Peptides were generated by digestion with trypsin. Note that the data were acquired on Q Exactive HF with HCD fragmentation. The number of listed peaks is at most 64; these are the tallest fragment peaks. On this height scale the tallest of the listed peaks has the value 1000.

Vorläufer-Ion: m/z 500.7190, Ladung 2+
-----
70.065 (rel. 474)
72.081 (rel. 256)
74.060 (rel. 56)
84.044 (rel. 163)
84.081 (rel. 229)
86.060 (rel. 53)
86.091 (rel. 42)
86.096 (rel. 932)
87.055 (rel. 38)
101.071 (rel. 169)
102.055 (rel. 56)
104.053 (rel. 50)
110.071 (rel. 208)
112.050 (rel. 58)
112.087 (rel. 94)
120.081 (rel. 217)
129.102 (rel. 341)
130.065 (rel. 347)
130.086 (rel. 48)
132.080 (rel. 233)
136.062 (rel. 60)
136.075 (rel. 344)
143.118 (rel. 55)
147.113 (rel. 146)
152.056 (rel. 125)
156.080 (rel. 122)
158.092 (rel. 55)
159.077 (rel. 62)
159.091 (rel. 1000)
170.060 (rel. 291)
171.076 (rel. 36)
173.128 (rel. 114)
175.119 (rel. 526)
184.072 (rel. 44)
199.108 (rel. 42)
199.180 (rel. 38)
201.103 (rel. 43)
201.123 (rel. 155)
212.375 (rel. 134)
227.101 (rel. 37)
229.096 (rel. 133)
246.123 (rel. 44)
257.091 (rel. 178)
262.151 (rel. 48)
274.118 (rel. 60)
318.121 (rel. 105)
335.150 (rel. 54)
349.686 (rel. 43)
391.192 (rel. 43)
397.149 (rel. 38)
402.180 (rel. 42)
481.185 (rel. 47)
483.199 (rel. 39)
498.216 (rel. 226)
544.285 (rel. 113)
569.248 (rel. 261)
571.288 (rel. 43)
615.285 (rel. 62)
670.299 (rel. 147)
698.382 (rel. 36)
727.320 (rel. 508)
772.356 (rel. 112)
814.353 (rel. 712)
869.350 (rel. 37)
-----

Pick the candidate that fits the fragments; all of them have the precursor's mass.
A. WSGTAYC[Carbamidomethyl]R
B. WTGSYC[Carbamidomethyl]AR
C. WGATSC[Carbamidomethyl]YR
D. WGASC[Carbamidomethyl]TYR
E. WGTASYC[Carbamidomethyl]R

A fits best. Matched b and y ions: 8 for A, 3 for B, 3 for C, 3 for D and 4 for E.

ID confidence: 0.99
Peak labels: 159.091 (imm. W), 814.353 (y7), 175.119 (y1), 727.320 (y6), 136.075 (imm. Y), 569.248 (y4), 498.216 (y3), 670.299 (y5), 318.121 (y2-17), 112.087 (imm. R-17), 274.118 (b2), 74.060 (imm. T), 158.092 (y1-17), 335.150 (y2), 481.185 (y3-17), 246.123 (a2)